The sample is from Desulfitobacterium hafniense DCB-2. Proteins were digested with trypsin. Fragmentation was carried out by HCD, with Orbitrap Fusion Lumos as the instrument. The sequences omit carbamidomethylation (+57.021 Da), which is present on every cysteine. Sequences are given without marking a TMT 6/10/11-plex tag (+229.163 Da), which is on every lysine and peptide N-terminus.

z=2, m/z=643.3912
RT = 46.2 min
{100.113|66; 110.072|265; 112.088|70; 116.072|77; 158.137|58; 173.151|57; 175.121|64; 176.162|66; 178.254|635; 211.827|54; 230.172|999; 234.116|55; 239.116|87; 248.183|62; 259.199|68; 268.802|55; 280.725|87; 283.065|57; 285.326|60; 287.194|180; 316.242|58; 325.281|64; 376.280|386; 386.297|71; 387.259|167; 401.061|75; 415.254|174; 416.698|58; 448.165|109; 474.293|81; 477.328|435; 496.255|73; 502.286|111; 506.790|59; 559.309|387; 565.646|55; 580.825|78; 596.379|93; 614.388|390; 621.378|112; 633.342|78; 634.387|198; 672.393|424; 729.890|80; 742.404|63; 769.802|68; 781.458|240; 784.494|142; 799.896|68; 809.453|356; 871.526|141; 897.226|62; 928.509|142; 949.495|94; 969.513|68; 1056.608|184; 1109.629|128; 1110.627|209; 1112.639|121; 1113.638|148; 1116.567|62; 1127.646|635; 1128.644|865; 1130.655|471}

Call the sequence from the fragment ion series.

For precursor m/z 643.3912 and charge 2+: neutral mass 1284.768 Da.

y series, read from the C-terminus, starting from water plus a proton (19.018):
y1 376.280: +357.262 = K(+229.16)
y2 477.328: +101.048 = T
y3 614.388: +137.060 = H
y5 784.494: +170.106 = a gap that could be A + V, or G + L/I
y6 871.526: +87.032 = S
Final y -> MH+: 414.25 = a gap that could be A + N, or G + Q, after taking off the terminal +229.16

For the b series, read from the N-terminus and start from a proton (1.007):
b1 287.194: +286.187 = G with the terminal +229.16
b2 415.254: +128.060 = Q
b3 502.286: +87.032 = S
b4 559.309: +57.023 = G
b5 672.393: +113.084 = L/I
b6 809.453: +137.060 = H
Mass difference, last b ion to MH+ minus H2O: 458.31 = a gap that could be K(+229.16) + T

Answer: the peptide is GQSGLHTK, with calculated mass 1284.756 Da. Note that the steps do not separate L from I.

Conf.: 99%
Fragment annotation: 230.172 = tag ion, 477.328 = y(2), 672.393 = b(5), 614.388 = y(3), 559.309 = b(4), 376.280 = y(1), 809.453 = b(6), 110.072 = immonium H, 781.458 = a(6), 634.387 = prec-H2O 2+, 287.194 = b(1), 415.254 = b(2), 387.259 = a(2), 784.494 = y(5), 871.526 = y(6), 502.286 = b(3), 596.379 = y(3)-H2O, 474.293 = a(3), 259.199 = a(1)